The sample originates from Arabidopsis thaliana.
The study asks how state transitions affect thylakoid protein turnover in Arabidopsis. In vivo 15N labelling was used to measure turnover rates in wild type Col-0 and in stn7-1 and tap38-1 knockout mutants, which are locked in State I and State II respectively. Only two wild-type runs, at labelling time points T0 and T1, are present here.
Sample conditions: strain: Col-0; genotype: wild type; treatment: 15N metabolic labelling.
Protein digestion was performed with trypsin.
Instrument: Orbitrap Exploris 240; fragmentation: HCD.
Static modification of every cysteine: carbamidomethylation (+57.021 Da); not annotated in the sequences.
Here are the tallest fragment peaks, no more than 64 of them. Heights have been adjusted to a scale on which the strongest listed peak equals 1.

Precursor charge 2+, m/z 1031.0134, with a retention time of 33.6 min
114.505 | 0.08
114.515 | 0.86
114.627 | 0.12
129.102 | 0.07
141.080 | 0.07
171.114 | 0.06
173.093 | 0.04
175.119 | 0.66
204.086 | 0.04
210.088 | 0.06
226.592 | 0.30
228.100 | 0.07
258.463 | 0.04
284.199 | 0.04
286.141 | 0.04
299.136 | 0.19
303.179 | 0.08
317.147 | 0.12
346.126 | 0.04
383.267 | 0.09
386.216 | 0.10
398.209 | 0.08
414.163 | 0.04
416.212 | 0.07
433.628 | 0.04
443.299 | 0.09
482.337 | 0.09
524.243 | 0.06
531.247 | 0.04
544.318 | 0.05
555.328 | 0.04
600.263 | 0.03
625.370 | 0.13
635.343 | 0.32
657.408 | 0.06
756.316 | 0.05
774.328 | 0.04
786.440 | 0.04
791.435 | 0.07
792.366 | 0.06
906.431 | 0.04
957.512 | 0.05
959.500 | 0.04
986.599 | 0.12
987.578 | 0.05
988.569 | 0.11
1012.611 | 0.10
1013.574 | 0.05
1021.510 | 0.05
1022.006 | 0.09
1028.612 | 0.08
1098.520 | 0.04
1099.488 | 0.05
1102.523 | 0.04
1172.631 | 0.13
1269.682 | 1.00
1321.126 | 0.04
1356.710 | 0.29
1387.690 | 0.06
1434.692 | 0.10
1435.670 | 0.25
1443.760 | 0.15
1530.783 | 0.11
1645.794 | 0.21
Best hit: GSTAVDSSSPPSTTELQIQR (99%)
Chemical formula: C84H141N25O35
Calculated monoisotopic mass: 2060.0022 Da
Error: +4.9 ppm
Intensity explained: 51%
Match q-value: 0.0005
Precursor neutral mass: 2060.012 Da
Peptide ends: one end was not made by the enzyme
Fragment annotation: 1269.682 = y11, 175.119 = y1, 635.343 = y11++, 1356.710 = y12, 1645.794 = y15, 299.136 = b4-H2O, 1443.760 = y13, 1172.631 = y10, 317.147 = b4, 1530.783 = y14, 1022.006 = precursor-H2O++, 303.179 = y2, 398.209 = b5-H2O, 416.212 = b5, 228.100 = b3-H2O, 657.408 = y5, 171.114 = int AV, 544.318 = y4, 774.328 = b9-H2O, 786.440 = y6, 173.093 = int TA, 286.141 = int AVD, 531.247 = b6, 600.263 = b7-H2O